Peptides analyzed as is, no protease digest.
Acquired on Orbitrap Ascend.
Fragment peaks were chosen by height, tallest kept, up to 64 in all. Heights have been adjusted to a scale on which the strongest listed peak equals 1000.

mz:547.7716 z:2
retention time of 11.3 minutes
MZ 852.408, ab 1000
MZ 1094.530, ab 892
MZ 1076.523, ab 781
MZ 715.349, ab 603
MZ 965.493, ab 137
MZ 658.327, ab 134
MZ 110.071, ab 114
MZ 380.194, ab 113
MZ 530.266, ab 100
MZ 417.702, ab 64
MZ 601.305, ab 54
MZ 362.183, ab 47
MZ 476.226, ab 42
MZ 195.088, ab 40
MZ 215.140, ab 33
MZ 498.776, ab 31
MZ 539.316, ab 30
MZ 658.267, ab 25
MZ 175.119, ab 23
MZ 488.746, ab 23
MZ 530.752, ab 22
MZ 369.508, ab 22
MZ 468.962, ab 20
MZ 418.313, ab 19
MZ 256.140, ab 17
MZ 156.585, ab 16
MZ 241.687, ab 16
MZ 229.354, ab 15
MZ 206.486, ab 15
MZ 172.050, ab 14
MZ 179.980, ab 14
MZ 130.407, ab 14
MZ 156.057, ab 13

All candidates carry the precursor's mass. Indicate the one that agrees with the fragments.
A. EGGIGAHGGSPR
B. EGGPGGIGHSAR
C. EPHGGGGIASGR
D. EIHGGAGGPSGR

D

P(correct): 0.99
Marked peaks: 852.408 is y10, 1094.530 is precursor, 715.349 is y9, 965.493 is y11, 658.327 is y8, 110.071 is Imm-H, 380.194 is b3, 530.266 is y6, 417.702 is y10-H2O++, 601.305 is y7, 362.183 is b3-H2O, 476.226 is b5-H2O, 195.088 is int. HG, 215.140 is a2, 175.119 is y1